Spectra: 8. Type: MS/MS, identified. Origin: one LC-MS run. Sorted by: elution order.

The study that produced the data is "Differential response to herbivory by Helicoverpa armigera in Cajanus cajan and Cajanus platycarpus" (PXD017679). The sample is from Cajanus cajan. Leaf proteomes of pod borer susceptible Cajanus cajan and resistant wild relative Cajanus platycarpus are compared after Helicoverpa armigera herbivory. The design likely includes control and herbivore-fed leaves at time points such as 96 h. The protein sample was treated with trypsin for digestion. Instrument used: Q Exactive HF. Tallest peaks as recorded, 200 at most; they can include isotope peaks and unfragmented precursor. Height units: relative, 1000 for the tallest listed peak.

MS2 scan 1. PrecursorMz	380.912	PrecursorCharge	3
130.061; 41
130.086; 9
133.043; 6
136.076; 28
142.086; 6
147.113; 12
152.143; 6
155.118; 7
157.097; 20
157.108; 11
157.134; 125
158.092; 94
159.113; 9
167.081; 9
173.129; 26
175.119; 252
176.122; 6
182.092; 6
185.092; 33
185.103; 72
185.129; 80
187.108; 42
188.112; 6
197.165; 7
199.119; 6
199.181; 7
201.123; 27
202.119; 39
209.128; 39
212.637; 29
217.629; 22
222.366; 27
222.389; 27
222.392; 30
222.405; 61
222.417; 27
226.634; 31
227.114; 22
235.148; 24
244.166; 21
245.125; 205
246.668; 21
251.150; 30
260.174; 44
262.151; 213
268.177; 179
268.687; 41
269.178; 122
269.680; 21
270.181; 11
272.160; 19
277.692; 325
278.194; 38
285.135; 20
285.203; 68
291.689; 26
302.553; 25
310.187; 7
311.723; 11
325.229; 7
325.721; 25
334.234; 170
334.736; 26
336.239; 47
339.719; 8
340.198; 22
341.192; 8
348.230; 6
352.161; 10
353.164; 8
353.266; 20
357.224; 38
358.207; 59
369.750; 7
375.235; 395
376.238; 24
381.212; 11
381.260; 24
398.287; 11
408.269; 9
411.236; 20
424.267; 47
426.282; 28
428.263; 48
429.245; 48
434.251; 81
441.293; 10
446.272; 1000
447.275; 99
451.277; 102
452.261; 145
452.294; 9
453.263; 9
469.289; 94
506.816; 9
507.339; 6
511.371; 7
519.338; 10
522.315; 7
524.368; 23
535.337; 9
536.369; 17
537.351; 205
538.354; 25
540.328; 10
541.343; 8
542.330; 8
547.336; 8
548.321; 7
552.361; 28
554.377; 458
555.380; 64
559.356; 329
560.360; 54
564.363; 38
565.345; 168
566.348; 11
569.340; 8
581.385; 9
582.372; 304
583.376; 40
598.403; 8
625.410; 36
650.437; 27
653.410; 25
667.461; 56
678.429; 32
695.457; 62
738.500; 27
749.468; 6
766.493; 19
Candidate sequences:
- KRPSILALSR - almost certain, 99%
Modifications: none
Formula: C50H93N17O13
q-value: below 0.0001
Peak labels: 157.097 internal PS-CO, 157.108 y1-H2O, 157.134 internal LA-CO, 158.092 y1-NH3, 167.081 internal PS-H2O, 173.129 internal SI-CO, 175.119 y1, 176.122 y1 isotope, 185.092 internal PS, 185.129 internal LA, 201.123 internal SI, 226.634 b4-NH3++, 235.148 b4++, 245.125 y2-NH3, 262.151 y2, 268.177 b2-NH3, 272.160 internal ALS, 285.203 b2, 291.689 b5++, 339.719 b6-NH3++, 341.192 internal RPS, 348.230 b6++, 357.224 y3-H2O, 358.207 y3-NH3, 375.235 y3, 376.238 y3 isotope, 428.263 y4-H2O, 429.245 y4-NH3, 441.293 a4, 446.272 y4, 447.275 y4 isotope, 451.277 b4-H2O, 452.261 b4-NH3, 453.263 b4-NH3 isotope, 469.289 b4, 506.816 y9++, 541.343 y5-H2O, 542.330 y5-NH3, 554.377 a5, 555.380 a5 isotope, 559.356 y5, 560.360 y5 isotope, 564.363 b5-H2O, 565.345 b5-NH3, 566.348 b5-NH3 isotope, 582.372 b5, 583.376 b5 isotope, 667.461 a6, 678.429 b6-NH3, 695.457 b6, 738.500 a7, 749.468 b7-NH3, 766.493 b7

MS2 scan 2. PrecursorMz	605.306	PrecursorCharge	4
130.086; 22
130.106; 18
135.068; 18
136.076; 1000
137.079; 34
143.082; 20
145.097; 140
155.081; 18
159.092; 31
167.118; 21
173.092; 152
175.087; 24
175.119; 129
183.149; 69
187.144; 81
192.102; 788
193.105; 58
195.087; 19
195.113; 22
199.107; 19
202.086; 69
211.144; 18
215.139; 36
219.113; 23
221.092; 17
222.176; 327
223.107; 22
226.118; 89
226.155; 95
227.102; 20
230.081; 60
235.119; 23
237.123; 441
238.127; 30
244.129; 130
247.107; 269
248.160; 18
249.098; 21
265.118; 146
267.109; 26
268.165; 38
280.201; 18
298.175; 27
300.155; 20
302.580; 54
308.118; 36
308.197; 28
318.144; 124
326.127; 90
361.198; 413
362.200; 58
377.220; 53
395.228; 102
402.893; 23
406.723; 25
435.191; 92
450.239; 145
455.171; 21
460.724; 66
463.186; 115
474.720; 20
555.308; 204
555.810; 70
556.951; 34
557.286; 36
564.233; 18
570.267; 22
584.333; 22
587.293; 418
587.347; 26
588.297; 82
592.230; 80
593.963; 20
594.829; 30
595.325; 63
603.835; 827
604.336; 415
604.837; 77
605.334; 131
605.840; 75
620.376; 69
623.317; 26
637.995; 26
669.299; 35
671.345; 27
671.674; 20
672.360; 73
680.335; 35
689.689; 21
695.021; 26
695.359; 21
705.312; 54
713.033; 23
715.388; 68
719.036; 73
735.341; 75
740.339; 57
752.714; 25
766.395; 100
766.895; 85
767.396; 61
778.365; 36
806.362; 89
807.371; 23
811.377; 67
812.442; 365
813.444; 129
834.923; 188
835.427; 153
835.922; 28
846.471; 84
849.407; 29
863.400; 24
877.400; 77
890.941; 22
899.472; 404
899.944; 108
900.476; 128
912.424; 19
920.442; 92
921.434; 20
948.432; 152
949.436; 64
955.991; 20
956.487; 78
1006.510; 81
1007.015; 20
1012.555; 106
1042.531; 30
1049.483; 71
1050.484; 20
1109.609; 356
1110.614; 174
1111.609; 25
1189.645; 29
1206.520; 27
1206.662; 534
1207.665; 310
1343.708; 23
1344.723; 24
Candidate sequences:
- YTAATLEHGMHPPISPKPEWR - almost certain, 99%
Modifications: none
Formula: C110H164N30O30S
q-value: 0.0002
From protein: phosphoenolpyruvate carboxylase (KK1_014855, A0A151SX88)
Protein positions: 690-710
Peak labels: 136.076 imm. Y, 137.079 imm. Y isotope, 143.082 internal AA, 145.097 internal TA-CO, 155.081 internal TA-H2O, 159.092 imm. W, 167.118 internal PP-CO, 173.092 internal TA, 175.119 y1, 183.149 internal PI-CO, 187.144 internal TL-CO, 195.087 internal HG, 195.113 internal PP, 199.107 internal PE-CO, 211.144 internal PI, 215.139 internal TL, 226.118 internal TAA-H2O, 226.155 internal PK, 227.102 internal PE, 235.119 internal HP, 237.123 a2, 238.127 a2 isotope, 244.129 internal TAA, 247.107 b2-H2O, 249.098 internal EH-H2O, 265.118 b2, 267.109 internal EH, 298.175 internal PIS, 308.197 internal PPI, 318.144 b3-H2O, 326.127 internal HGM, 361.198 y2, 362.200 y2 isotope, 395.228 internal PPIS, 402.893 y10+++, 406.723 y6++, 450.239 y7++, 455.171 internal EHGM, 463.186 internal HGMH, 555.308 y9++, 555.810 y9++ isotope, 556.951 y14+++, 557.286 y14+++ isotope, 570.267 y4-NH3, 587.293 y4, 588.297 y4 isotope, 594.829 y10-H2O++, 595.325 y10-NH3++, 620.376 internal PPISPK, 671.345 y17+++, 671.674 y17+++ isotope, 672.360 y11++, 695.021 y18+++, 695.359 y18+++ isotope, 715.388 y5, 766.395 y13++, 766.895 y13++ isotope, 767.396 y13++ 2nd isotope, 812.442 y6, 813.444 y6 isotope, 834.923 y14++, 835.427 y14++ isotope, 835.922 y14++ 2nd isotope, 899.472 y7, 900.476 y7 isotope, 955.991 y16++, 1006.510 y17++, 1007.015 y17++ isotope, 1012.555 y8, 1109.609 y9, 1110.614 y9 isotope, 1111.609 y9 2nd isotope, 1189.645 y10-NH3, 1206.662 y10, 1207.665 y10 isotope, 1343.708 y11

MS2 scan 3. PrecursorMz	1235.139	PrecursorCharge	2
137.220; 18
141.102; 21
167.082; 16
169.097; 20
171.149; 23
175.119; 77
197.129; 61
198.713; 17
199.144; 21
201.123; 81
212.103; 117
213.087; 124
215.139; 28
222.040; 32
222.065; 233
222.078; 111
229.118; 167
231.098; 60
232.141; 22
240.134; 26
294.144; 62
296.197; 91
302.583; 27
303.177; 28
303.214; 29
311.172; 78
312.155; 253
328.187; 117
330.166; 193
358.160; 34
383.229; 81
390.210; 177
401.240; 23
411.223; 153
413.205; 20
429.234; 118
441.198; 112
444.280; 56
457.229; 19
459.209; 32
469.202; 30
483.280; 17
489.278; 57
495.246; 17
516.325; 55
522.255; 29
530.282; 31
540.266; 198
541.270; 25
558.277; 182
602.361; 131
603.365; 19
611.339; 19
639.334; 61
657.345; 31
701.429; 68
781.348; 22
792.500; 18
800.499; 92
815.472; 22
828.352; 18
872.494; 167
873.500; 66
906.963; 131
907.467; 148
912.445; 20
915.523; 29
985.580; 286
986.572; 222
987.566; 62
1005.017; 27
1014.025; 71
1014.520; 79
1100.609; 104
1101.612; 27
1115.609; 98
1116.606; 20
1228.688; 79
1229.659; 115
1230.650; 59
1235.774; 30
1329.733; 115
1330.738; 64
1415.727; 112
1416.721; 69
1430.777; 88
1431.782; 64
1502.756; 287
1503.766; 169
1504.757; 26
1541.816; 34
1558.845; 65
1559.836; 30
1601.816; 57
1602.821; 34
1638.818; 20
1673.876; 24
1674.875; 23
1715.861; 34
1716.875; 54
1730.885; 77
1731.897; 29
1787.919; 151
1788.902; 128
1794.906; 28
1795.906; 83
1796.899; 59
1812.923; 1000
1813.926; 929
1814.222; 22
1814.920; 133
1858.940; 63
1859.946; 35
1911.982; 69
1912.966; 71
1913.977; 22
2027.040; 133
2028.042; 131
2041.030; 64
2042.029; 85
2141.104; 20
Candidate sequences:
- ETVVEVPNVSWEDIGGLENVKR - almost certain, 99%
Modifications: none
Formula: C108H173N29O37
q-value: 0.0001
Peak labels: 171.149 internal VV-CO, 175.119 y1, 197.129 internal VP, 199.144 internal VV, 201.123 internal TV, 212.103 internal PN, 213.087 b2-H2O, 229.118 internal VE, 231.098 b2, 303.214 y2, 311.172 internal VPN, 312.155 b3-H2O, 328.187 internal VVE, 330.166 b3, 358.160 internal EDI, 401.240 a4, 411.223 b4-H2O, 429.234 b4, 516.325 y4, 530.282 a5, 540.266 b5-H2O, 541.270 b5-H2O isotope, 558.277 b5, 639.334 b6-H2O, 657.345 b6, 815.472 y7, 872.494 y8, 873.500 y8 isotope, 906.963 y16++, 907.467 y16++ isotope, 985.580 y9, 1100.609 y10, 1101.612 y10 isotope, 1229.659 y11, 1415.727 y12, 1416.721 y12 isotope, 1502.756 y13, 1503.766 y13 isotope, 1504.757 y13 2nd isotope, 1601.816 y14, 1602.821 y14 isotope, 1715.861 y15, 1716.875 y15 isotope, 1794.906 y16-H2O, 1795.906 y16-NH3, 1796.899 y16-NH3 isotope, 1812.923 y16, 1813.926 y16 isotope, 1814.920 y16 2nd isotope, 1911.982 y17, 2041.030 y18, 2042.029 y18 isotope

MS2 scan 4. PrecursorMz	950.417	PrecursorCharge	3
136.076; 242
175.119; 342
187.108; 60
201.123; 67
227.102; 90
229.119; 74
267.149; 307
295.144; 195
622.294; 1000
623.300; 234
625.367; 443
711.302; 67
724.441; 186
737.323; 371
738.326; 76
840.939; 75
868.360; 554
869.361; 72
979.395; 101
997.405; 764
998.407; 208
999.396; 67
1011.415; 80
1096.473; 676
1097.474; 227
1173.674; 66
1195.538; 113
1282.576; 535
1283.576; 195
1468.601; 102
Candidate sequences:
- FFYGPETYYGNEVSVVEMDGQFDR - highly likely, 90%
Modifications: none
Formula: C130H177N29O42S
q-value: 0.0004
From protein: Phosphoribulokinase (KK1_000611, A0A151SI13)
Protein positions: 317-340
Peak labels: 136.076 imm. Y, 175.119 y1, 187.108 internal VS, 201.123 internal EV-CO, 227.102 internal PE, 229.119 internal EV, 267.149 a2, 295.144 b2, 622.294 y5, 623.300 y5 isotope, 711.302 internal PETYYG, 737.323 y6, 738.326 y6 isotope, 868.360 y7, 869.361 y7 isotope, 979.395 y8-H2O, 997.405 y8, 998.407 y8 isotope, 1096.473 y9, 1097.474 y9 isotope, 1195.538 y10, 1282.576 y11, 1283.576 y11 isotope, 1468.601 b12

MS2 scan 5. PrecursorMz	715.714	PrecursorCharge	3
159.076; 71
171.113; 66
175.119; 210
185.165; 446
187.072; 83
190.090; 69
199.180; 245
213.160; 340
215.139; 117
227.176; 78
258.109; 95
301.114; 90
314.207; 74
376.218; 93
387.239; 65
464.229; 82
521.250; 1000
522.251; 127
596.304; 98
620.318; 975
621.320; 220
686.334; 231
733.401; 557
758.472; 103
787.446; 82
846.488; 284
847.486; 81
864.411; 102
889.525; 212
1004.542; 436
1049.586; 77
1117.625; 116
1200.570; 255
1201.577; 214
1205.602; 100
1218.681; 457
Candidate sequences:
- DANISIKDVDEVLLVGGMTR - highly likely, 90%
Modifications: none
Formula: C91H157N25O32S
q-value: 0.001
Peak labels: 159.076 a2, 175.119 y1, 187.072 b2, 199.180 internal LL-CO, 227.176 internal LL, 301.114 b3, 464.229 y4, 521.250 y5, 522.251 y5 isotope, 596.304 b6-H2O, 620.318 y6, 621.320 y6 isotope, 733.401 y7, 846.488 y8, 847.486 y8 isotope, 1200.570 b11, 1201.577 b11 isotope
Likely interfering peptide: VITLDMGLLVAGTK [z=2] - 213.160 b2, 314.207 b3, 376.218 y4, 758.472 y8, 1004.542 y10, 1117.625 y11, 1218.681 y12

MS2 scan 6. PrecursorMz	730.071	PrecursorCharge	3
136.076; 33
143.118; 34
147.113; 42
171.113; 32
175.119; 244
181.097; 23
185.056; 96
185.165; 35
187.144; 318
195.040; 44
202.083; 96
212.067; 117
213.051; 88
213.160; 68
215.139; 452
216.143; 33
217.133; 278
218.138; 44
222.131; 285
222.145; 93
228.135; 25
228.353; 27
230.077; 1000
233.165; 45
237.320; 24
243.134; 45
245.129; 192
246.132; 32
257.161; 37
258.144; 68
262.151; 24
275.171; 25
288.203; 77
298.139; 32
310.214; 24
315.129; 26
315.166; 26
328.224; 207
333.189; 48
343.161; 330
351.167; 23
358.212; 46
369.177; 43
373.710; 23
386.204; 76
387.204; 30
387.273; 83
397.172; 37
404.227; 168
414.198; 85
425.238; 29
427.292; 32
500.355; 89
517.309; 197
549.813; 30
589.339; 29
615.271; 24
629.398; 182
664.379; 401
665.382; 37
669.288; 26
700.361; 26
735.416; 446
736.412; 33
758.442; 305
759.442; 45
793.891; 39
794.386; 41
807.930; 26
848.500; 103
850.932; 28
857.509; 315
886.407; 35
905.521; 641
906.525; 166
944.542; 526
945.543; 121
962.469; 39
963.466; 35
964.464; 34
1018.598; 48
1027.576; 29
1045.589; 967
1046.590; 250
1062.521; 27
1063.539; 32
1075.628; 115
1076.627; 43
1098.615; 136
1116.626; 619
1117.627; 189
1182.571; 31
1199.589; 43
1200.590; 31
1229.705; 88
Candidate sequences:
- TILVEPTSGNTGIGLAFIAASR - almost certain, 99%
Modifications: none
Formula: C97H162N26O31
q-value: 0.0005
From protein: Cysteine synthase (KK1_032004, A0A151RV53)
Protein positions: 125-146
Peak labels: 175.119 y1, 187.144 a2, 215.139 b2, 216.143 b2 isotope, 228.135 internal GIG, 262.151 y2, 310.214 b3-H2O, 328.224 b3, 333.189 y3, 343.161 internal PTSG, 386.204 internal NTGI, 387.204 internal NTGI isotope, 404.227 y4, 427.292 b4, 517.309 y5, 664.379 y6, 665.382 y6 isotope, 735.416 y7, 736.412 y7 isotope, 807.930 y17-H2O++, 848.500 y8, 905.521 y9, 906.525 y9 isotope, 1018.598 y10, 1075.628 y11, 1076.627 y11 isotope

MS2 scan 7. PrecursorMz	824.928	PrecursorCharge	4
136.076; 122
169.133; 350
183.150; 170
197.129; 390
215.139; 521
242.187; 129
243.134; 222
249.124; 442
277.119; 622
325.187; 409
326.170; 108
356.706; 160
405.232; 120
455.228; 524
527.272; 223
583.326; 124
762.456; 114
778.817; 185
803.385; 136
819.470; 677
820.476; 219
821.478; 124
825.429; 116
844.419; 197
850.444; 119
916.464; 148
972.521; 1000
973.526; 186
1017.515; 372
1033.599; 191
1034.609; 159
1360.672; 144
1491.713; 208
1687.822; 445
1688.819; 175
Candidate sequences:
- FELKPPPYPLNALEPVMSQQTLEFHWGK - highly likely, 90%
Modifications: none
Formula: C156H230N36O41S
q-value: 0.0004
From protein: Superoxide dismutase (KK1_023133, A0A151T157)
Protein positions: 28-55
Peak labels: 136.076 imm. Y, 169.133 internal PV-CO, 197.129 internal PV, 215.139 internal TL, 242.187 internal LK, 243.134 internal EL, 249.124 a2, 277.119 b2, 325.187 internal PLN, 326.170 internal EPV, 356.706 b6++, 405.232 b7++, 455.228 internal PPPY, 527.272 y4, 583.326 b10-NH3++, 803.385 y6, 844.419 y14++, 916.464 y7, 972.521 b8, 973.526 b8 isotope, 1017.515 y8, 1360.672 y11, 1491.713 y12, 1687.822 y14, 1688.819 y14 isotope

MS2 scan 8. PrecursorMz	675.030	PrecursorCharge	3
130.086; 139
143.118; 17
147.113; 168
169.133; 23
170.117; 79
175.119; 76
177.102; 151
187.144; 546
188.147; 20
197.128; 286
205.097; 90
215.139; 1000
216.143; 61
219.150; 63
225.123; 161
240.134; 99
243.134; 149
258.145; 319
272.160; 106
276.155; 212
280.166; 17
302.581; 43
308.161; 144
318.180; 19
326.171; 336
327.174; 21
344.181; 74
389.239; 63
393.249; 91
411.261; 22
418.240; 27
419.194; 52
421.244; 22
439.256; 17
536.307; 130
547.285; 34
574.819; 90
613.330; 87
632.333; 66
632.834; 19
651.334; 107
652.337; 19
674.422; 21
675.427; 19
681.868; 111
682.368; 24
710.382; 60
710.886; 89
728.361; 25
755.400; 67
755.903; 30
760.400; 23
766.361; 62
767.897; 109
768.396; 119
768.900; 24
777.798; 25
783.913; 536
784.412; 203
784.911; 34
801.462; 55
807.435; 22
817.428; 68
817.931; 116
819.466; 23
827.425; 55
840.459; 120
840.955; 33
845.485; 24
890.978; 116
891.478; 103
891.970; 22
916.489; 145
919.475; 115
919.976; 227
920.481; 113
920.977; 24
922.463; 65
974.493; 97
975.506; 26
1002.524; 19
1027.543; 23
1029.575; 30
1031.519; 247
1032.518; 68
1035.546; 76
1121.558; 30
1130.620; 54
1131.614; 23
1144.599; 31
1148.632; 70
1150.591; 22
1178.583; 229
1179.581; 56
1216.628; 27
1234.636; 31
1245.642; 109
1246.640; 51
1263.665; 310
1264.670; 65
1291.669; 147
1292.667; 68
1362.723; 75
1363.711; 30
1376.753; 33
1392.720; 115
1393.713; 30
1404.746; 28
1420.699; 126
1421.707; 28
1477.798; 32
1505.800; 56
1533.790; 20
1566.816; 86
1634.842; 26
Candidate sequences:
- EITLGFVDLLRDDFIEK - almost certain, 99%
Modifications: none
Formula: C93H147N21O29
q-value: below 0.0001
From protein: Ribulose bisphosphate carboxylase large chain (rbcL, A0A1D8DCM3)
Protein positions: 347-363
Peak labels: 130.086 y1-NH3, 147.113 y1, 177.102 internal GF-CO, 205.097 internal GF, 215.139 a2, 216.143 a2 isotope, 225.123 b2-H2O, 243.134 b2, 258.145 y2-H2O, 272.160 internal TLG, 276.155 y2, 318.180 internal LGF, 326.171 y5++, 344.181 b3, 389.239 y3, 419.194 internal GFVD, 439.256 b4-H2O, 536.307 y4, 574.819 y9++, 632.333 y10++, 632.834 y10++ isotope, 651.334 y5, 652.337 y5 isotope, 681.868 y11++, 682.368 y11++ isotope, 755.400 y12++, 755.903 y12++ isotope, 766.361 y6, 783.913 y13++, 784.412 y13++ isotope, 784.911 y13++ 2nd isotope, 817.931 b14++, 840.459 y14++, 840.955 y14++ isotope, 890.978 y15++, 891.478 y15++ isotope, 922.463 y7, 1035.546 y8, 1130.620 y9-H2O, 1131.614 y9-H2O isotope, 1148.632 y9, 1245.642 y10-H2O, 1246.640 y10-H2O isotope, 1263.665 y10, 1264.670 y10 isotope, 1362.723 y11, 1566.816 y13, 1634.842 b14